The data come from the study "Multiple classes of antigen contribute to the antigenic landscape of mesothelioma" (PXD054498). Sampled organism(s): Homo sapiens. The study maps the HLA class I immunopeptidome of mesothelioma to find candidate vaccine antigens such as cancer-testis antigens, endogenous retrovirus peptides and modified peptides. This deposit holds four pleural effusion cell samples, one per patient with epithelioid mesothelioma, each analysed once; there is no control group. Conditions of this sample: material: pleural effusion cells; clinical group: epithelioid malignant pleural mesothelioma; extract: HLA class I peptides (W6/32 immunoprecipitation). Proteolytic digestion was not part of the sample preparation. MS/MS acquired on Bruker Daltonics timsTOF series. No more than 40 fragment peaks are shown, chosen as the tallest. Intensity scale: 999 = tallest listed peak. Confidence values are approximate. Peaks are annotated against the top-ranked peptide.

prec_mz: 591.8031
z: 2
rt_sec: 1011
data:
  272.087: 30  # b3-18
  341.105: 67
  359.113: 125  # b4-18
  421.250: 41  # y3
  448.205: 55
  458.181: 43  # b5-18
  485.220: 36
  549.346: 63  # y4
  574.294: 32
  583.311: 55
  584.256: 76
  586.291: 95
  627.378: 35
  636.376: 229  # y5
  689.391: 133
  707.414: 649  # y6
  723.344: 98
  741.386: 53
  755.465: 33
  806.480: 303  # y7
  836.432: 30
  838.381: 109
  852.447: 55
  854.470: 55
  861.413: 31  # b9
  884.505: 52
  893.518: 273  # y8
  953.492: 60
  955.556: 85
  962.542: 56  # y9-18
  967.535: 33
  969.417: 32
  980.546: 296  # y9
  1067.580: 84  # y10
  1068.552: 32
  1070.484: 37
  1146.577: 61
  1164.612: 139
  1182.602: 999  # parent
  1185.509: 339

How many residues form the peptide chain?
11 amino acid residues.

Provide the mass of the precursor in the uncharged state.
1181.592 Da = 2 × (m/z − 1.00728).

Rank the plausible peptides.
DSSSVASKVFR
Confidence: confident, 99%

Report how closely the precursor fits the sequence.
Since the calculated m/z is 591.8093, the error works out to -10.5 ppm.

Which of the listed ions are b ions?
b9.

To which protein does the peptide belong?
Atos homolog protein A (ATOSA, Q32MH5), residues 512 to 522.

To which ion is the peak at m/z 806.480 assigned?
Ion: y7. m/z: 806.480. Corresponds to the last 7 residues (VASKVFR), charge 1+.